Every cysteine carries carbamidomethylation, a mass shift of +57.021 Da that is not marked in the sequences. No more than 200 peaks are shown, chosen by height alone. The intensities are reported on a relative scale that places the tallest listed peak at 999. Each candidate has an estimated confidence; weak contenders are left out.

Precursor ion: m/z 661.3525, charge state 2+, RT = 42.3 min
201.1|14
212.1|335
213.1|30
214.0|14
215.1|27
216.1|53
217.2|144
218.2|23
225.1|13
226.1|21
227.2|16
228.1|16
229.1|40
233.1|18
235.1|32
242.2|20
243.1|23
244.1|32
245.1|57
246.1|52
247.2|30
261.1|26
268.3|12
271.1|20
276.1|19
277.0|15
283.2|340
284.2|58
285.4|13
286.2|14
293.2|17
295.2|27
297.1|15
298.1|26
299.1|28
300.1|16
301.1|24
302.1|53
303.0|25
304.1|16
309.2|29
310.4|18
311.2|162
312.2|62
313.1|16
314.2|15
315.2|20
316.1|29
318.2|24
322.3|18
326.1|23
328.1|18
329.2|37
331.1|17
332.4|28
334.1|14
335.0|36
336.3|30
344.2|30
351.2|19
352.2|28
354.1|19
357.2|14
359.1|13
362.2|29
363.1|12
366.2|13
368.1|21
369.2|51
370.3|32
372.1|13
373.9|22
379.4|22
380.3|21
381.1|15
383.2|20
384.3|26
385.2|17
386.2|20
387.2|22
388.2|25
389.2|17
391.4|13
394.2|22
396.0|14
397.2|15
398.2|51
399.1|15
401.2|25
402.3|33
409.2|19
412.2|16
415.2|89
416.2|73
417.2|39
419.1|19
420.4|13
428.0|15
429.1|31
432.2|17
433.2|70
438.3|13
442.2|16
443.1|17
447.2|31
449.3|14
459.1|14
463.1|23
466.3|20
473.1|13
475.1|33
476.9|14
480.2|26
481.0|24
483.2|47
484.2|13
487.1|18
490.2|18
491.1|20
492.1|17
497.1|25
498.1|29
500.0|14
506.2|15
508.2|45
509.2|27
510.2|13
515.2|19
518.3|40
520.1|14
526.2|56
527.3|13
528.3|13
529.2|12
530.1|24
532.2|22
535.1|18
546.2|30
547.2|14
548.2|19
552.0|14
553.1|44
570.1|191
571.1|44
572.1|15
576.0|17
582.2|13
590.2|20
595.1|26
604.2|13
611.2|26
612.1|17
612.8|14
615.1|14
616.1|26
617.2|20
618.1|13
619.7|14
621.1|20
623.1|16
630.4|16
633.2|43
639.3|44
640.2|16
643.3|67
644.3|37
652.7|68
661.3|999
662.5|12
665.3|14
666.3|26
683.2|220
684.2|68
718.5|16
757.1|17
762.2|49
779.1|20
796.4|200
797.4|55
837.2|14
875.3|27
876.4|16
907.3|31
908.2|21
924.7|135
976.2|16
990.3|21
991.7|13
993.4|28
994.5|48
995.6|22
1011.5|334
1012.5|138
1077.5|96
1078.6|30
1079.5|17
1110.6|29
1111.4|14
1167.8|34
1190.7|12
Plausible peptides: {"PGGVSQLISNGHR": "very strong"}
Formula: C55H92N20O18 | Mass error: +0.5 ppm | Bonds covered: 9 of 12 | Taxon: Bacillus subtilis | Precursor neutral mass: 1320.690 Da | Termini: one end was not made by the enzyme | Residues the ladder does not order: P1-G3, H12-R13
Marked peaks: 212.1 is b3, 283.2 is a4, 293.2 is b4-H2O, 311.2 is b4, 312.2 is y2, 351.2 is y3-H2O, 369.2 is y3, 398.2 is b5, 399.1 is b5+i, 483.2 is y4, 484.2 is y4+i, 508.2 is b6-H2O, 526.2 is b6, 527.3 is b6+i, 570.1 is y5, 571.1 is y5+i, 639.3 is b7, 640.2 is b7+i, 665.3 is y6-H2O, 666.3 is y6-NH3, 683.2 is y6, 684.2 is y6+i, 796.4 is y7, 797.4 is y7+i, 924.7 is y8, 994.5 is y9-NH3, 995.6 is y9-NH3+i, 1011.5 is y9, 1012.5 is y9+i, 1110.6 is y10, 1111.4 is y10+i

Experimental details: Sample organism: Bacillus subtilis subsp. subtilis NCIB 3610 = ATCC 6051 = DSM 10. The sample: strain: NCIB 3610; material: pellicle biofilm cells; time: 32 h. The protein sample was treated with trypsin for digestion. For these spectra the fragmentation method was HCD. Expect fragment mass errors of up to 0.5 m/z.